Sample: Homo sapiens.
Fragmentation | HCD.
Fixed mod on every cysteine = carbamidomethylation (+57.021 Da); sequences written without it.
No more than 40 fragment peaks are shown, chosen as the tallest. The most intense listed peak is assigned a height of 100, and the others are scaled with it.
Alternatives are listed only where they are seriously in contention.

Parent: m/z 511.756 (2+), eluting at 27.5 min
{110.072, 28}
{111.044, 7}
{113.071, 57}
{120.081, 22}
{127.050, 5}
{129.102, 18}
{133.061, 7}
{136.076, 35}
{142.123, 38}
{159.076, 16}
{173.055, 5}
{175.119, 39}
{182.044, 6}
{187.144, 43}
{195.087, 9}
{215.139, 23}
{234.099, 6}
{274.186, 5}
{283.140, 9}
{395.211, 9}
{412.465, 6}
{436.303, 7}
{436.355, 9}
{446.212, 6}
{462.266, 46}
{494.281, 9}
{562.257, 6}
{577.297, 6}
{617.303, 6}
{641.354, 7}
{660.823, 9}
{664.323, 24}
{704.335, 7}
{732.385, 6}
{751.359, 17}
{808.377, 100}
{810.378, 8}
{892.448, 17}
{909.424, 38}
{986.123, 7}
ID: ITGSSDSTVR
Assignment confidence: 0.99
Next best: -
Mods: none | Calculated mass: 1021.5040 Da | Explained intensity: 50% | Bond coverage: 8 of 9 | Neutral mass: 1021.497 Da | Order not shown by the fragments: S7-T8
Ions assigned:
808.377  y8
462.266  y4
187.144  a2
175.119  y1
909.424  y9
664.323  y6
215.139  b2
751.359  y7
159.076  TG internal
446.212  y9-H2O 2+
577.297  y5
274.186  y2